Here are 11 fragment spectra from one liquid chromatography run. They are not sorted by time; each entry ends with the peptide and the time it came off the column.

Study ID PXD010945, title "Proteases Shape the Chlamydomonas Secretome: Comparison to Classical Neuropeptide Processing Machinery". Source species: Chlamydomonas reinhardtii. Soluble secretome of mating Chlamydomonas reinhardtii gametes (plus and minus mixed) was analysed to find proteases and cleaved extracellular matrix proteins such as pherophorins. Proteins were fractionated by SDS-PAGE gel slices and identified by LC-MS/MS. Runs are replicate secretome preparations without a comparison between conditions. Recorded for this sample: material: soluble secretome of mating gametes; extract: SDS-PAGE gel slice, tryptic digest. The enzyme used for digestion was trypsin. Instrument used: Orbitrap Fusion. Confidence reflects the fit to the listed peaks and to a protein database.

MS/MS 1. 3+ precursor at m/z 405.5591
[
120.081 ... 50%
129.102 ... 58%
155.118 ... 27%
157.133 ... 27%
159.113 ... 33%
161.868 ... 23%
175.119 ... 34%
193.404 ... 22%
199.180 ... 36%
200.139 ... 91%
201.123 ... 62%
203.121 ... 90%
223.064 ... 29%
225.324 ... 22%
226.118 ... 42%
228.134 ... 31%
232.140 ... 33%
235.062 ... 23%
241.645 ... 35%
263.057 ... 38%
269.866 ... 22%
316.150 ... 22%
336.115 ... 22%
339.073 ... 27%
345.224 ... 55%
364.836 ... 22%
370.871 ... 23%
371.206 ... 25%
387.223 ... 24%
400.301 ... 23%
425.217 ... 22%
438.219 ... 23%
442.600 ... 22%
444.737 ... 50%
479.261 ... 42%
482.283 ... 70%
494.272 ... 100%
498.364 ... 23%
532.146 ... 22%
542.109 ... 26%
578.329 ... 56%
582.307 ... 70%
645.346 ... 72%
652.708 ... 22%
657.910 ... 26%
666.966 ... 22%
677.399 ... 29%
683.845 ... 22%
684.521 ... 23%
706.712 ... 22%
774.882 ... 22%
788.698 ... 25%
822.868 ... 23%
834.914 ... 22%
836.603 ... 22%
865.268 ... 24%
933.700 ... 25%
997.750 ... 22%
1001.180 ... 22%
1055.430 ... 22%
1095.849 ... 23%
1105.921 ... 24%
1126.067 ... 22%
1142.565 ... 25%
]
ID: NLVDKYHLGR 99%
Fragment matches:
175.119	y1
200.139	a2
228.134	b2
232.140	y2
241.645	y4²⁺
345.224	y3
387.223	y6²⁺
444.737	y7²⁺
482.283	y4
494.272	y8²⁺
645.346	y5
RT: 51.2 min

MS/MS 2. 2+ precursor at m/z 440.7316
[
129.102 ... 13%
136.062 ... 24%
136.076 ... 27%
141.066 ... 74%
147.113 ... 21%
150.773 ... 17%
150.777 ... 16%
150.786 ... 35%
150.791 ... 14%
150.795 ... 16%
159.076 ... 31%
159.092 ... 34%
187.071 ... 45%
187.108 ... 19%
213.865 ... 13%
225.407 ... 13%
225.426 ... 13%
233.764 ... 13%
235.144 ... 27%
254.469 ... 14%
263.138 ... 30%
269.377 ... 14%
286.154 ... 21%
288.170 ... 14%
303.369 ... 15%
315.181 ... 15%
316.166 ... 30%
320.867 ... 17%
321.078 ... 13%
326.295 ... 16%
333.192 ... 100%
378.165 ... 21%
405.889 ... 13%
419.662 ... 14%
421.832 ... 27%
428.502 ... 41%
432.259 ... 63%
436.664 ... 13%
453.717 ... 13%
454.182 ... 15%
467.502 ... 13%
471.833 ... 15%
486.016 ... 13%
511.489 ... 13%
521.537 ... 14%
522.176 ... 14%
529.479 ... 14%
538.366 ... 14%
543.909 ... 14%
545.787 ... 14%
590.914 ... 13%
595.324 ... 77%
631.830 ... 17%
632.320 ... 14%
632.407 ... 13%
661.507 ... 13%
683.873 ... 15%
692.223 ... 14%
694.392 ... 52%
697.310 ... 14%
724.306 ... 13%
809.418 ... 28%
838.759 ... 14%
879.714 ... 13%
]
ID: ADVYVWK 99%
Fragment matches:
129.102	y1-H2O
136.076	imm. Y
147.113	y1
159.076	a2
159.092	imm. W
187.071	b2
315.181	y2-H2O
316.166	y2-NH3
333.192	y2
378.165	internal DVY
432.259	y3
595.324	y4
694.392	y5
809.418	y6
RT: 64.2 min

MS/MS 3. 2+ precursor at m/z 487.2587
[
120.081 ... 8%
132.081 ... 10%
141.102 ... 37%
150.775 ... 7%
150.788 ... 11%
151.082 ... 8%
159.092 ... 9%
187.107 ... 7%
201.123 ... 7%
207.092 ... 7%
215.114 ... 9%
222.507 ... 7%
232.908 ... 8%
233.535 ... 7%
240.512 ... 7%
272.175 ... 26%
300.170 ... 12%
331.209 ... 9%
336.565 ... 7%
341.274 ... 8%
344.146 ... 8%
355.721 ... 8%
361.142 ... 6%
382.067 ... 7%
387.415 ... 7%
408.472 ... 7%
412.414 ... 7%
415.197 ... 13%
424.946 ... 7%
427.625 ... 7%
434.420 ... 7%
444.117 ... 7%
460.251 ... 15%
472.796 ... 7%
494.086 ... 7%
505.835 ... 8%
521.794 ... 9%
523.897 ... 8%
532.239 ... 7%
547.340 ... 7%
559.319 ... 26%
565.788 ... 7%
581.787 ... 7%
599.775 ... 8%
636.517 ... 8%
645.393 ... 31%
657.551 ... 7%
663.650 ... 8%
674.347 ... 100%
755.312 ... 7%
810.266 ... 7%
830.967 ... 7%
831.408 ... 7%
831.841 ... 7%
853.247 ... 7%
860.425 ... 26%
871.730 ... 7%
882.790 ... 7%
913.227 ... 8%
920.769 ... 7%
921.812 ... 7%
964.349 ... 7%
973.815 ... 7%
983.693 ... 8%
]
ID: LWDVEVGR 99%
Fragment matches:
159.092	imm. W
215.114	y2-NH3
272.175	a2
300.170	b2
331.209	y3
344.146	internal DVE
415.197	b3
460.251	y4
559.319	y5
674.347	y6
860.425	y7
RT: 75.0 min

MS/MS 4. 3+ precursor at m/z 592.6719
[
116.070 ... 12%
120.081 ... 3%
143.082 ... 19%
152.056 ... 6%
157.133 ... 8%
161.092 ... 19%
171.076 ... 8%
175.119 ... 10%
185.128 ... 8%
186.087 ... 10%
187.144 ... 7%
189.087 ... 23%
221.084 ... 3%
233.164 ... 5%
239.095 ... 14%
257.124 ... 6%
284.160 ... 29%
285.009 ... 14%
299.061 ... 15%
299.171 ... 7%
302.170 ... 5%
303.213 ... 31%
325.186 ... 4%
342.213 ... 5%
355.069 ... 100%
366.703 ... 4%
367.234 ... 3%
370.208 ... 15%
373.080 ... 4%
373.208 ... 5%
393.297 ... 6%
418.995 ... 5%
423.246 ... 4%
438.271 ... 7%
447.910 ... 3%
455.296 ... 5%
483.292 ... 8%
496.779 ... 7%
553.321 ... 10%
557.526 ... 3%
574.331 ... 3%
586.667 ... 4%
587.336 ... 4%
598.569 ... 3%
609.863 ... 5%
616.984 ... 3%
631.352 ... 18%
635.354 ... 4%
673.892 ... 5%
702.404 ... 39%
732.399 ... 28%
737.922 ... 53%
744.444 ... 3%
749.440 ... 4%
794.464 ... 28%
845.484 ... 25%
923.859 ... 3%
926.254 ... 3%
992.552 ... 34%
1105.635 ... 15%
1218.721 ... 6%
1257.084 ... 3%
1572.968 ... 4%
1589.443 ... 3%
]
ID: STLAGQILFLTGGVDKR 99%
Fragment matches:
120.081	imm. F
157.133	internal LA-CO
161.092	a2
171.076	b2-H2O
175.119	y1
185.128	internal LA
186.087	internal GQ
189.087	b2
257.124	internal AGQ
284.160	b3-H2O
299.171	internal GQI
302.170	b3
303.213	y2
366.703	y7²⁺
370.208	internal LAGQ
373.208	b4
423.246	y8²⁺
496.779	y9²⁺
553.321	y10²⁺
574.331	y5
586.667	precursor-H2O³⁺
609.863	y11²⁺
631.352	y6
673.892	y12²⁺
702.404	y13²⁺
732.399	y7
737.922	y14²⁺
794.464	y15²⁺
845.484	y8
992.552	y9
1105.635	y10
1218.721	y11
RT: 107.9 min

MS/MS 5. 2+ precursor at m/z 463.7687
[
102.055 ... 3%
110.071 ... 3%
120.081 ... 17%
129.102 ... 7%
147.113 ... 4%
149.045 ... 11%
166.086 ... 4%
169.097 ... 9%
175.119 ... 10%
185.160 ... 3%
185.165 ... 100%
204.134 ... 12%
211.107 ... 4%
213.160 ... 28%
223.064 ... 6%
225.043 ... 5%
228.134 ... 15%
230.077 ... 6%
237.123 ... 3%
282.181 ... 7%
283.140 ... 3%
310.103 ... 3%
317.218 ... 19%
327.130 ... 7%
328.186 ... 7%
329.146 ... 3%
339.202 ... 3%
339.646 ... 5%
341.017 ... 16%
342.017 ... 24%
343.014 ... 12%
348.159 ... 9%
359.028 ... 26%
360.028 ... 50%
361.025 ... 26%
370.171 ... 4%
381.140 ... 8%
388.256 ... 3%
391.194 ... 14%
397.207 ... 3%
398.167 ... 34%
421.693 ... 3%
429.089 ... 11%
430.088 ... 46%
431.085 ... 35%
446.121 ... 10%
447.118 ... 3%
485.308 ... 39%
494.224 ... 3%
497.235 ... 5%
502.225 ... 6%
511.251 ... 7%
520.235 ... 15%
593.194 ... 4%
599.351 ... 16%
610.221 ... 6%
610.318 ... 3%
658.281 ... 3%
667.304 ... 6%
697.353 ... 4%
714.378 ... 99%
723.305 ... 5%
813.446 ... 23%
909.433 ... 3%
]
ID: LVDNPAIGK 99%
Fragment matches:
129.102	y1-H2O
147.113	y1
185.165	a2
204.134	y2
213.160	b2
282.181	internal PAI
283.140	internal NPA
317.218	y3
327.130	internal DNP
328.186	b3
329.146	internal VDN
339.202	internal PAIG
388.256	y4
398.167	internal DNPA
485.308	y5
599.351	y6
610.318	b6
697.353	y7-NH3
714.378	y7
813.446	y8
RT: 40.1 min

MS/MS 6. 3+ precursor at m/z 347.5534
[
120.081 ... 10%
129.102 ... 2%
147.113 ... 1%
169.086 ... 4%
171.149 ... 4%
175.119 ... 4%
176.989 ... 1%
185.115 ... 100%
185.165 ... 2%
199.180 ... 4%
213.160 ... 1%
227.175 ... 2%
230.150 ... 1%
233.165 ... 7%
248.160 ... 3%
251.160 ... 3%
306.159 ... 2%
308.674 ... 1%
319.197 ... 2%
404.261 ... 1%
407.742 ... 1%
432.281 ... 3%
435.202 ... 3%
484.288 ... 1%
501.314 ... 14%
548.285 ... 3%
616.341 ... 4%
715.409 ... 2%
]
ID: LLVVDPTKR 99%
Fragment matches:
175.119	y1
199.180	a2
227.175	b2
251.160	y4²⁺
308.674	y5²⁺
404.261	y3
407.742	y7²⁺
484.288	y4-NH3
501.314	y4
616.341	y5
715.409	y6
RT: 53.1 min

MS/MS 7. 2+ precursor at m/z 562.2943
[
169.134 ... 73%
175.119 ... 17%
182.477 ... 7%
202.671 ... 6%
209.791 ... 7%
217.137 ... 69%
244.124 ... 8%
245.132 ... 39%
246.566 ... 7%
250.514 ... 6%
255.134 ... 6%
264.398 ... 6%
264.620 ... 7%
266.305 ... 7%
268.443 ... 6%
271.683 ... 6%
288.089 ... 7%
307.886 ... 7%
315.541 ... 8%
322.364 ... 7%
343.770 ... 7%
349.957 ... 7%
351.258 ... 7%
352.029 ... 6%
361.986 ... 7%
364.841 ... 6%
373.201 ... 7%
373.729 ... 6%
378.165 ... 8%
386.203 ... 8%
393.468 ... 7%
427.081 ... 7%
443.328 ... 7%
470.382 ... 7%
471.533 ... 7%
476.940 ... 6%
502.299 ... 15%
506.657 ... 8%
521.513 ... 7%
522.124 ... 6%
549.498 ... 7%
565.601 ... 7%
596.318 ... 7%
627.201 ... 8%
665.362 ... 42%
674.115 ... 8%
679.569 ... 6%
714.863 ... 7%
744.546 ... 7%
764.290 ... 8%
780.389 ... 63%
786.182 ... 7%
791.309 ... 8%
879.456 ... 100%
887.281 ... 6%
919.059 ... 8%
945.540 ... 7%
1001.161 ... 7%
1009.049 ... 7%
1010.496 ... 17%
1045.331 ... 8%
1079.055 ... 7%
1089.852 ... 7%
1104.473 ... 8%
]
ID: LMVDYVLDR 99%
Fragment matches:
175.119	y1
217.137	a2
245.132	b2
378.165	internal VDY
386.203	y3-NH3
502.299	y4
665.362	y5
780.389	y6
879.456	y7
1010.496	y8
RT: 88.7 min

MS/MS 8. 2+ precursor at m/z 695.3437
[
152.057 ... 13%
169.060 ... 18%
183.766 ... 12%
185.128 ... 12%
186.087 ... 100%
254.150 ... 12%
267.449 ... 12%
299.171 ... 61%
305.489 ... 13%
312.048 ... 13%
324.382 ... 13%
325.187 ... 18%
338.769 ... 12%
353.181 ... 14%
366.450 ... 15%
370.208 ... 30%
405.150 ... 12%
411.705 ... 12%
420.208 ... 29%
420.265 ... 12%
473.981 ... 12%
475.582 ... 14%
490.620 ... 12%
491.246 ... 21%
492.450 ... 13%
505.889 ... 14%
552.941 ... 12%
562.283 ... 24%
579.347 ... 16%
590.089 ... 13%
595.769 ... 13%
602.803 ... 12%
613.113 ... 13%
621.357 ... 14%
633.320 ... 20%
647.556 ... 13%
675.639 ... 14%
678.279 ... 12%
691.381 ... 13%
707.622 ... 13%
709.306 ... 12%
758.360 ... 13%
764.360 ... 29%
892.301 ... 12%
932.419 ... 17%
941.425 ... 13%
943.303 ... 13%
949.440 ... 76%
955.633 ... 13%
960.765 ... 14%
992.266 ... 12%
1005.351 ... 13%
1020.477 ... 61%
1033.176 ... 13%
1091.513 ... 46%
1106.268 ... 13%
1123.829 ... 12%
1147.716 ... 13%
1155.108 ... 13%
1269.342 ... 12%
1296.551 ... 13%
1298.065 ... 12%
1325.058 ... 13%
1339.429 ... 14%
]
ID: ANLAAGQMAAAGSEK 99%
Fragment matches:
169.060	b2-NH3
185.128	internal LA
186.087	b2
299.171	b3
353.181	b4-NH3
370.208	b4
420.208	y4
491.246	y5
562.283	y6
602.803	y13²⁺
633.320	y7
764.360	y8
932.419	y10-NH3
949.440	y10
1020.477	y11
1091.513	y12
RT: 43.5 min

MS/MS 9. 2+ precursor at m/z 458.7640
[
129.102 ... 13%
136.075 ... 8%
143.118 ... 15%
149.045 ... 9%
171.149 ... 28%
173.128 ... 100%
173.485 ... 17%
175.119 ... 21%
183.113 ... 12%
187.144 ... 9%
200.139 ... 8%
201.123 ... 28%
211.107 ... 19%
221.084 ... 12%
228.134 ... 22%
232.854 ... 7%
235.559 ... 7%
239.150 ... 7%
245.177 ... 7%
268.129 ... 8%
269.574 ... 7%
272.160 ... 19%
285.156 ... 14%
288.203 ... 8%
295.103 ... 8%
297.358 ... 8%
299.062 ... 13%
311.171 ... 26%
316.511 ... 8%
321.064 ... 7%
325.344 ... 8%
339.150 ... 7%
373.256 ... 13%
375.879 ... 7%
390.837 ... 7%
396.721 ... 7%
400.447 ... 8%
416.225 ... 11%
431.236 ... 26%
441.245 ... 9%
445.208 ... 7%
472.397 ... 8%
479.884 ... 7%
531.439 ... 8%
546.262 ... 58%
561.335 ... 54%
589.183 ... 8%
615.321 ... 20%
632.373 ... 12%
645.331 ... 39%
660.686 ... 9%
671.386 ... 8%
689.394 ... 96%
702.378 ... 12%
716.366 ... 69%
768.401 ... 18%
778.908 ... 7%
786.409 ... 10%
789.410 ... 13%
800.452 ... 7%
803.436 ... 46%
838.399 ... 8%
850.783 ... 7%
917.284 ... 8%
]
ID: LNGATSVVR 99%
Fragment matches:
175.119	y1
200.139	a2
211.107	b2-NH3
228.134	b2
268.129	b3-NH3
285.156	b3
373.256	y3
561.335	y5
632.373	y6
671.386	y7-H2O
689.394	y7
786.409	y8-NH3
803.436	y8
Probably mixed in: SLAVDANAR (2+), giving b2 201.123, b3 272.160, y4 431.236, y5 546.262, y6 645.331, y7 716.366
RT: 32.8 min

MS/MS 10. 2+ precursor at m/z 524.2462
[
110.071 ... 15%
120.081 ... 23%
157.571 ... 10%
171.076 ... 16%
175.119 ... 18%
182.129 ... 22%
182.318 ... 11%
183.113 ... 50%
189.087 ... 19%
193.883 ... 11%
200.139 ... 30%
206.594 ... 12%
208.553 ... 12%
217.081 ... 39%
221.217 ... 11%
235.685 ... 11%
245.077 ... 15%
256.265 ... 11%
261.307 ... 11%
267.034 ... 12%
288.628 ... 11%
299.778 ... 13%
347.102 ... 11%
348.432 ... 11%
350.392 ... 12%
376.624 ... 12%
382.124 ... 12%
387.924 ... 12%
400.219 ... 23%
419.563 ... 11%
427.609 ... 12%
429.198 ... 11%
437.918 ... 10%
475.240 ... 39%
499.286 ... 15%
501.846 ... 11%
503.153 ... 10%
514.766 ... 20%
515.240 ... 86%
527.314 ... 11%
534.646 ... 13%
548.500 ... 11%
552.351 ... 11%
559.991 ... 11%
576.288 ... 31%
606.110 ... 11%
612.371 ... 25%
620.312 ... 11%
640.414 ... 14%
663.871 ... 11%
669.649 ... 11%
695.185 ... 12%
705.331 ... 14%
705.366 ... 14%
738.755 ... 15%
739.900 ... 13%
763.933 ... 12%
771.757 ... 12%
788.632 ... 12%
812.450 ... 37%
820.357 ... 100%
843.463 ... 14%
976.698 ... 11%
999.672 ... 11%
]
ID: QVDETWNR 99%
Fragment matches:
175.119	y1
200.139	a2
475.240	y3
515.240	precursor-H2O²⁺
576.288	y4
705.331	y5
820.357	y6
RT: 36.9 min

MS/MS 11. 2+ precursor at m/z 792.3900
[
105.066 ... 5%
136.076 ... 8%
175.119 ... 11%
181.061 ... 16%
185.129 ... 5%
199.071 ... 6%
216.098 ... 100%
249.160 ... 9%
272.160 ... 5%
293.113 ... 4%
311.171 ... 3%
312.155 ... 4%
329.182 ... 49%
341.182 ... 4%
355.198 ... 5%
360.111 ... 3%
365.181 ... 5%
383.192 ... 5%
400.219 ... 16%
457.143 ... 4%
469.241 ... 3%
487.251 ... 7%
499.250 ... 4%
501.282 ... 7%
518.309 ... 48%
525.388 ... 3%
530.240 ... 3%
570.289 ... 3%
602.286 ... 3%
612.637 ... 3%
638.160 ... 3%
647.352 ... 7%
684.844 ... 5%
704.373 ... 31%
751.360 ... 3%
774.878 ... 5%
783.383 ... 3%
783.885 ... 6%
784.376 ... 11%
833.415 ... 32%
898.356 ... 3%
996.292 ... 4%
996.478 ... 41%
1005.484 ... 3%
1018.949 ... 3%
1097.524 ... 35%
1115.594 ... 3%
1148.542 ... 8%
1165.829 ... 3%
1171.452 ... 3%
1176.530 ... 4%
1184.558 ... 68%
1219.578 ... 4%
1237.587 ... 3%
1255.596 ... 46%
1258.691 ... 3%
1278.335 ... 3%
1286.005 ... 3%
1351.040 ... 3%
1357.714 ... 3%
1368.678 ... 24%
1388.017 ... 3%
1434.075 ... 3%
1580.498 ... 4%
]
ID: SQLASTYEGEPFVR 99%
Fragment matches:
136.076	imm. Y
175.119	y1
185.129	internal LA
199.071	b2-NH3
216.098	b2
272.160	internal LAS
293.113	internal YE
311.171	b3-H2O
312.155	b3-NH3
329.182	b3
383.192	b4-NH3
400.219	b4
469.241	b5-H2O
487.251	b5
501.282	y4-NH3
518.309	y4
570.289	b6-H2O
647.352	y5
684.844	y12²⁺
704.373	y6
751.360	b7
783.383	precursor-H2O²⁺
783.885	precursor-H2O²⁺+i
833.415	y7
996.478	y8
1097.524	y9
1184.558	y10
1237.587	y11-H2O
1255.596	y11
1368.678	y12
RT: 73.5 min